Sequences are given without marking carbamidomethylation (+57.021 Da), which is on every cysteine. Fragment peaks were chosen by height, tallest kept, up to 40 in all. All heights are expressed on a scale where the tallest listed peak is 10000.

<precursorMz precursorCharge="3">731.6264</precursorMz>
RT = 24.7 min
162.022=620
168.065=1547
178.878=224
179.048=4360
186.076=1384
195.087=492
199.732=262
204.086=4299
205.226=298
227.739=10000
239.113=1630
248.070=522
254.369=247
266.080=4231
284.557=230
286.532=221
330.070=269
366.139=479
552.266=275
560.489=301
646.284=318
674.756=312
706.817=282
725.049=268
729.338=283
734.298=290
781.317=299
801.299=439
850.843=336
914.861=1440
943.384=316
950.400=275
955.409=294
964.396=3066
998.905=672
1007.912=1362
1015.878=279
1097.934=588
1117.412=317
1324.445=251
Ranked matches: {"THSDSSEGMGQVNHTMEVSC": "90%"}
Modified residues: only the fixed ones | Error: +0.2 ppm | Explained intensity: 42% | Bond coverage: 7 of 19 | Precursor neutral mass: 2191.857 Da | Stretches of unproven order: T1-H2, S3-G8, M9-Q11, V12-H14, T15-E17
Peak labels: y1 (179.048), y2 (266.080), b2 (239.113), b8 (801.299), b11 (1117.412), b14 2+ (734.298), b17 2+ (914.861), b18 2+ (964.396), b19 2+ (1007.912), y2-H2O (248.070), b19-H2O 2+ (998.905)

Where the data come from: Digestion: trypsin. Fragmentation method: HCD.